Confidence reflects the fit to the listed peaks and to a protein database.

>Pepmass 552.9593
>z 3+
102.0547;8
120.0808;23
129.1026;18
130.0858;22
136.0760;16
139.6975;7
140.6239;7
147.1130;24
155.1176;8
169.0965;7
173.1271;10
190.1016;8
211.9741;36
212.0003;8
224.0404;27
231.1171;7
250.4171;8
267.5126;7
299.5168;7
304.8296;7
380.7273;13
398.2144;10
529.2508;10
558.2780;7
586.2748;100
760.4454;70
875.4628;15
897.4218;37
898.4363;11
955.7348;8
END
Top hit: RPGSMGPVDPNRVFK
P(correct): 90%
Modifications: none | Formula: C72H117N23O20S | Theoretical neutral mass: 1655.8566 Da | Explained intensity: 64% | Backbone bonds with an ion: 6 of 14 | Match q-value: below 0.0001 | Protein match: Large ribosomal subunit protein uL3 (rplC, P42920) | Protein positions: 142-156 | Organism: Bacillus subtilis | Measured neutral mass: 1655.856 Da
Ion assignments:
y1+ 147.1130
y6+ 760.4454
y6++ 380.7273
y7+ 875.4628
b4+ 398.2144
b5+ 529.2508
b6+ 586.2748
b9+ 897.4218
y1-H2O+ 129.1026
y1-NH3+ 130.0858
a6+ 558.2780
imm. F 120.0808

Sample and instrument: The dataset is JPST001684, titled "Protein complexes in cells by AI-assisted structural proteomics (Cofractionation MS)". Organism(s): Bacillus subtilis subsp. subtilis str. 168. Conditions of this sample: strain: 168. Digestion: trypsin. The measurements were made on Q Exactive.